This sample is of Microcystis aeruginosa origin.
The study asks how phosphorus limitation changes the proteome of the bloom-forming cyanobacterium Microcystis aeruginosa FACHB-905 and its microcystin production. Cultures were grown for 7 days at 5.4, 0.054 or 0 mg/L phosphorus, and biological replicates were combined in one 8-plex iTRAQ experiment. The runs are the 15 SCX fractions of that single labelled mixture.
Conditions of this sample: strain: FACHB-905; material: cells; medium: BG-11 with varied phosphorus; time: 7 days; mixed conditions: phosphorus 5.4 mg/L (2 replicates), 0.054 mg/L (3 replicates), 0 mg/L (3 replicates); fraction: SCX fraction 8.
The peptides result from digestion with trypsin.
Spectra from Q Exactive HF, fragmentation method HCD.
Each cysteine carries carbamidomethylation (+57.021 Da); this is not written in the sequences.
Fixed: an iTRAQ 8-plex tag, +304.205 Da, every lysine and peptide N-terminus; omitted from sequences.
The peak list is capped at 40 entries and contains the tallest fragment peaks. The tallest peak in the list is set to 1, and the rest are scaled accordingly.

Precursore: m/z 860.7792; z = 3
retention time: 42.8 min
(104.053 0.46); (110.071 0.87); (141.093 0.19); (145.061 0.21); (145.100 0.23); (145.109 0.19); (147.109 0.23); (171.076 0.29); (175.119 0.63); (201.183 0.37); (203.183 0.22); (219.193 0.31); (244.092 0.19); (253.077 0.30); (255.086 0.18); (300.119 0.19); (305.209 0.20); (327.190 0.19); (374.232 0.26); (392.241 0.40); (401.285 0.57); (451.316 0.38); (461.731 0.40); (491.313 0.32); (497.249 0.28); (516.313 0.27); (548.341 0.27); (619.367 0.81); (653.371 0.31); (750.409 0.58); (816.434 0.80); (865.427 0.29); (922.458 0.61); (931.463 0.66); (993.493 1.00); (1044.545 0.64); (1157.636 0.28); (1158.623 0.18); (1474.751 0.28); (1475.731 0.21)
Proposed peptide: SVGAMN(+0.98)GAISTEILDYHDLLR (0.98)
PTMs: deamidation on N6; Elemental formula: C105[13C]7H182N29[15N]O37S; Precursor mass error: -2.0 ppm; Matched intensity: 67%; Cleavages seen: 16 of 20; Residues whose order the peaks leave open: G3-A4, S10-E12
Fragment annotation:
(104.053 0.46) "imm. M"; (110.071 0.87) "imm. H"; (141.093 0.19) "?"; (145.061 0.21) "?"; (145.100 0.23) "?"; (145.109 0.19) "?"; (147.109 0.23) "?"; (171.076 0.29) "?"; (175.119 0.63) "y1"; (201.183 0.37) "?"; (203.183 0.22) "?"; (219.193 0.31) "?"; (244.092 0.19) "internal-N(+0.98)GA"; (253.077 0.30) "?"; (255.086 0.18) "?"; (300.119 0.19) "?"; (305.209 0.20) "?"; (327.190 0.19) "y5++"; (374.232 0.26) "?"; (392.241 0.40) "b1"; (401.285 0.57) "y3"; (451.316 0.38) "?"; (461.731 0.40) "?"; (491.313 0.32) "b2"; (497.249 0.28) "?"; (516.313 0.27) "y4"; (548.341 0.27) "?"; (619.367 0.81) "b4"; (653.371 0.31) "y5"; (750.409 0.58) "b5"; (816.434 0.80) "y6"; (865.427 0.29) "b6"; (922.458 0.61) "b7"; (931.463 0.66) "y7"; (993.493 1.00) "b8"; (1044.545 0.64) "y8"; (1157.636 0.28) "y9"; (1158.623 0.18) "?"; (1474.751 0.28) "y12"; (1475.731 0.21) "?"